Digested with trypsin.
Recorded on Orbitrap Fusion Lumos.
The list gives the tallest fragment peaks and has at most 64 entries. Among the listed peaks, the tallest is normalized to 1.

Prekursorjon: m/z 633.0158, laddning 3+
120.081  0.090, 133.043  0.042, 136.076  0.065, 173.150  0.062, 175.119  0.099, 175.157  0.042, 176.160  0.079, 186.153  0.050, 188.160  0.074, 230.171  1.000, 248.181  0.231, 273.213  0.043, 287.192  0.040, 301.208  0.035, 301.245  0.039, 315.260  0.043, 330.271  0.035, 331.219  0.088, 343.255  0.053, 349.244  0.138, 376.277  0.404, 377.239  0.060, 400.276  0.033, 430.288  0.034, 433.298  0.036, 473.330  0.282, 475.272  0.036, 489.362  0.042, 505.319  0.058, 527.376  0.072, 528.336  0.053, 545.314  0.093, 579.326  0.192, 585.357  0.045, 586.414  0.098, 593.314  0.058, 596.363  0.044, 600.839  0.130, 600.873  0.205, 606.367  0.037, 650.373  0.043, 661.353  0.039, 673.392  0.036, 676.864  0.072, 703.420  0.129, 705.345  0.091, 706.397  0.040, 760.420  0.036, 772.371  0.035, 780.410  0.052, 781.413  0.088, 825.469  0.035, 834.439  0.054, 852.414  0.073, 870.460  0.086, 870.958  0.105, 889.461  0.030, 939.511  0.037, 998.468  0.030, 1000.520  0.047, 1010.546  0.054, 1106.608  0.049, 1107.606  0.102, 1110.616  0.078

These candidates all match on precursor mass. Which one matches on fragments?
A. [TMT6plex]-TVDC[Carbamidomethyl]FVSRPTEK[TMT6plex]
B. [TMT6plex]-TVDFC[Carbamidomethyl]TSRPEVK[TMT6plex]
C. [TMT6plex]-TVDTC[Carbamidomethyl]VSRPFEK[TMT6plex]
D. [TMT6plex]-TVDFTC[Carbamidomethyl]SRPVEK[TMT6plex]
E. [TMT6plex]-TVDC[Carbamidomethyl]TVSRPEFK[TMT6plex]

It is A, [TMT6plex]-TVDC[Carbamidomethyl]FVSRPTEK[TMT6plex].

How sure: secure
Fragment ions:
| m/z | ion |
|---|---|
| 120.081 | immonium F |
| 133.043 | immonium C(cam) |
| 230.171 | tag ion |
| 331.219 | b1 |
| 376.277 | y1 |
| 430.288 | b2 |
| 505.319 | y2 |
| 545.314 | b3 |
| 606.367 | y3 |
| 676.864 | y9(2+) |
| 703.420 | y4 |
| 705.345 | b4 |
| 852.414 | b5 |